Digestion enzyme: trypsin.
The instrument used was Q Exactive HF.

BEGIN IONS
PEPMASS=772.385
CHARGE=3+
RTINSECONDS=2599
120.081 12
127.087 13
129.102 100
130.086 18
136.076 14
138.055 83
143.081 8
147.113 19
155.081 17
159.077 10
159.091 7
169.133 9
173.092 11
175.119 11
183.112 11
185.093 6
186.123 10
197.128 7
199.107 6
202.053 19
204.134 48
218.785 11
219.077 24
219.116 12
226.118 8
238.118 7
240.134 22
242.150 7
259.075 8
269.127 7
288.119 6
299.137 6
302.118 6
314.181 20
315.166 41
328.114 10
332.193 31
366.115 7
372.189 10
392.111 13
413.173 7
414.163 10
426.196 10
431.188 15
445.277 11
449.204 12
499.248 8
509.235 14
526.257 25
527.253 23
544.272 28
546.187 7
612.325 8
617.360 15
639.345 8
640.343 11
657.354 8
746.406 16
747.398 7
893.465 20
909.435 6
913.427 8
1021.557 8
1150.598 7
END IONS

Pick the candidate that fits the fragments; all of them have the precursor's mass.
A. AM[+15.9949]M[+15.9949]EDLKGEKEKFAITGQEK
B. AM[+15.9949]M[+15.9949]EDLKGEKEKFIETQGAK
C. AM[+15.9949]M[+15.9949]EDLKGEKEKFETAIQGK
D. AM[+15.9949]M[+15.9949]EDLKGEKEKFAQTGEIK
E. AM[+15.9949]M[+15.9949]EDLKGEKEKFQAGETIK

Answer: C
b and y ions matched: 7 for A, 7 for B, 11 for C, 7 for D and 8 for E.

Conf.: probable, 90%
Explained peaks: {"y1 +K": 147.11, "y2 +G": 204.13, "y3 +Q": 332.19, "y4 +I": 445.28, "y6 +TA": 617.36, "y7 +E": 746.41, "y8 +F": 893.47, "y9 +K": 1021.56, "y10 +E": 1150.60, "b2 +AM[+15.9949]": 219.08, "b3 +M[+15.9949]": 366.12, "y1-H2O": 129.10, "y1-NH3": 130.09, "y2-H2O": 186.12, "y3-H2O": 314.18, "y3-NH3": 315.17, "b2-CH4SO": 155.08, "b3-CH4SO": 302.12, "b5-CH4SO": 546.19, "int(M[+15.9949]ED)": 392.11, "int(FETA)": 449.20, "Imm-F": 120.08}